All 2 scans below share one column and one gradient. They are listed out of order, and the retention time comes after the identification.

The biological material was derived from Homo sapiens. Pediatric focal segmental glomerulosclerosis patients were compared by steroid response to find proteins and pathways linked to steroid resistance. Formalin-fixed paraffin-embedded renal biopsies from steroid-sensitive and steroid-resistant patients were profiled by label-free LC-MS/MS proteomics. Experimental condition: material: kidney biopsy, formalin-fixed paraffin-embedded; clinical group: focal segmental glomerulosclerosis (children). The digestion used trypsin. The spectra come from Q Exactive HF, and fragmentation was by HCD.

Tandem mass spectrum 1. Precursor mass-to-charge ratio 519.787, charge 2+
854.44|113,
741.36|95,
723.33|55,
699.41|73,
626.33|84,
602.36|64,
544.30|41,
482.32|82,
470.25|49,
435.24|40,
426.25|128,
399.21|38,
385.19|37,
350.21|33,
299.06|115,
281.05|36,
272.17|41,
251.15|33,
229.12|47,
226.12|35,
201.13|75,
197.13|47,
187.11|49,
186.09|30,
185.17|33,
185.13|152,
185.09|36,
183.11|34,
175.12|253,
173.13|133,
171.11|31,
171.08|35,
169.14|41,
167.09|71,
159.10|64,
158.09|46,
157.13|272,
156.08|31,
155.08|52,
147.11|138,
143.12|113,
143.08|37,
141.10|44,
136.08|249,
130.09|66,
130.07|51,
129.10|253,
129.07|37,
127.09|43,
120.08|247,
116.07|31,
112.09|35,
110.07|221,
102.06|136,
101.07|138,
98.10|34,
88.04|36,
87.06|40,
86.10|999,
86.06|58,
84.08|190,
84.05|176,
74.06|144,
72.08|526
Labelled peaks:
y1+: 175.12
y2+: 272.17
y4+: 426.25
y6+: 626.33
y7+: 741.36
y8+: 854.44
b2+: 185.13
y1-NH3+: 158.09
a2+: 157.13
immonium E-H2O: 84.05
immonium L/I: 86.10
immonium D: 88.04
immonium E: 102.06
immonium R-NH3: 112.09
Best candidate: AILDAEPGPR, probability 0.99
Elution time: 20.1 minutes

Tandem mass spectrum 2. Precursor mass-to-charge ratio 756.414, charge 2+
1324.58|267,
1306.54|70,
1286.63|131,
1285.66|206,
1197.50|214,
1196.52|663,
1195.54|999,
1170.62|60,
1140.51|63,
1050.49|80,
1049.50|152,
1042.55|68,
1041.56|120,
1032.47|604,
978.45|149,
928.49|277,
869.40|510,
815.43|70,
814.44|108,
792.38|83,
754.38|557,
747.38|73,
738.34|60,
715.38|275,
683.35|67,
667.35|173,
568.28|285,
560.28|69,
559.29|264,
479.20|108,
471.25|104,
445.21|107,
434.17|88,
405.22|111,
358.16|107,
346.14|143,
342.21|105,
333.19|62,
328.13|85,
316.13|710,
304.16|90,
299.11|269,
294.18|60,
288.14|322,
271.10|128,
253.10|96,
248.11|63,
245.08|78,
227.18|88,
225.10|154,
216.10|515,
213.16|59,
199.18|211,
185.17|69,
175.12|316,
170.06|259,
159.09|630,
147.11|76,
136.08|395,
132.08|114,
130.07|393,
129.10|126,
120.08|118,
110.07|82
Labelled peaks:
y1+: 175.12
y3+: 333.19
y5+: 559.29
y6+: 715.38
y7+: 814.44
y8+: 928.49
y9+: 1041.56
y10+: 1170.62
y11+: 1285.66
b2+: 227.18
b3+: 342.21
b4+: 471.25
y4-NH3+: 445.21
a2+: 199.18
Best candidate: IIDELNVK(+27.99)PEGTR, probability 0.90
Elution time: 27.8 minutes